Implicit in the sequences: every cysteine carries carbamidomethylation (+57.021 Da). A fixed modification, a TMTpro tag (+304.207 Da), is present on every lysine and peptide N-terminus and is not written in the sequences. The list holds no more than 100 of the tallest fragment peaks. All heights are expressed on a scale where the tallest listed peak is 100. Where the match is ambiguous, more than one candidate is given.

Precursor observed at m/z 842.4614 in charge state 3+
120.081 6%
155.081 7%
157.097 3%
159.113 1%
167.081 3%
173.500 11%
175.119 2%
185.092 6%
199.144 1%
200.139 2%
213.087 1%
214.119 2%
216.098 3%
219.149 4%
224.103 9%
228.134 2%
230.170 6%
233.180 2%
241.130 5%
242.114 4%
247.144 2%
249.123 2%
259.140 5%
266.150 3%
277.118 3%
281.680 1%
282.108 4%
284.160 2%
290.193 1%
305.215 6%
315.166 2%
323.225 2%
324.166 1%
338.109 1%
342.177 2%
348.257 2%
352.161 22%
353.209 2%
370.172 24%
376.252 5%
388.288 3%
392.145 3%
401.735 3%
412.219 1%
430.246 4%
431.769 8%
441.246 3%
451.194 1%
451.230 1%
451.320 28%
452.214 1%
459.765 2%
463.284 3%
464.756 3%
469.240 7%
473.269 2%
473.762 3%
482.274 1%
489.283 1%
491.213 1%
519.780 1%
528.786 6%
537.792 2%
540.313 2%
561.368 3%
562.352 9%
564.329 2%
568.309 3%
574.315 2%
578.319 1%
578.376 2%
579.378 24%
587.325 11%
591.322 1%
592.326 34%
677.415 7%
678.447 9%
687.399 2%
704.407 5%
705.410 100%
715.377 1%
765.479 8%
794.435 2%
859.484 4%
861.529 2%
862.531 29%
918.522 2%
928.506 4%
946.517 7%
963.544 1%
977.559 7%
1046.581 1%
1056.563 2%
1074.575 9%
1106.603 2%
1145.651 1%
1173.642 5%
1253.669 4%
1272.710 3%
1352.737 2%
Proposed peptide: ASELPGSQVVFEDPSVQK
Estimated probability: 0.99
Chemical formula: C100[13C]14H183N23[15N]4O36 | Theoretical neutral mass: 2524.3670 Da | Precursor mass error: -1.8 ppm | Backbone bonds with an ion: 16 of 17 | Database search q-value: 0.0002 | Source protein: Na(+)/citrate cotransporter (Slc13a5, Q8CJ44) | Location: 181-198 | Organism: Rattus norvegicus | Measured neutral mass: 2524.362 Da | Order not fixed by the main ion series: P5-G6
What each peak is:
* 120.081 = F immonium
* 155.081 = internal-PG
* 157.097 = internal-PS-28
* 167.081 = internal-PS-18
* 185.092 = internal-PS
* 199.144 = internal-VV
* 200.139 = internal-QV-28
* 213.087 = internal-DP
* 216.098 = internal-SQ
* 219.149 = internal-VF-28
* 224.103 = internal-PGS-18
* 228.134 = internal-QV
* 242.114 = internal-PGS
* 247.144 = internal-VF
* 249.123 = internal-FE-28
* 266.150 = internal-PSV-18
* 277.118 = internal-FE
* 281.680 = y2-17^2+
* 284.160 = internal-PSV
* 290.193 = y2^2+
* 305.215 = cleaved tag
* 315.166 = internal-SQV
* 348.257 = a1
* 370.172 = internal-PGSQ
* 376.252 = b1
* 392.145 = internal-FED
* 412.219 = internal-PSVQ
* 431.769 = y5^2+
* 451.320 = y1
* 463.284 = b2
* 469.240 = internal-PGSQV
* 489.283 = y6^2+
* 491.213 = internal-VFED
* 561.368 = y2-18
* 562.352 = y2-17
* 564.329 = a3
* 568.309 = internal-PGSQVV
* 574.315 = b3-18
* 579.378 = y2
* 592.326 = b3
* 677.415 = a4
* 678.447 = y3
* 687.399 = b4-18
* 705.410 = b4
* 765.479 = y4
* 859.484 = b6
* 862.531 = y5
* 918.522 = a7
* 928.506 = b7-18
* 946.517 = b7
* 977.559 = y6
* 1046.581 = a8
* 1056.563 = b8-18
* 1074.575 = b8
* 1106.603 = y7
* 1145.651 = a9
* 1173.642 = b9
* 1253.669 = y8
* 1272.710 = b10
* 1352.737 = y9

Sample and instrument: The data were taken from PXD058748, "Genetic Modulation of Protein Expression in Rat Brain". Taxonomy: Rattus norvegicus. Experimental condition: material: whole brain. Proteins were proteolysed with trypsin. The instrument in this experiment was Orbitrap Fusion; ions were fragmented by HCD.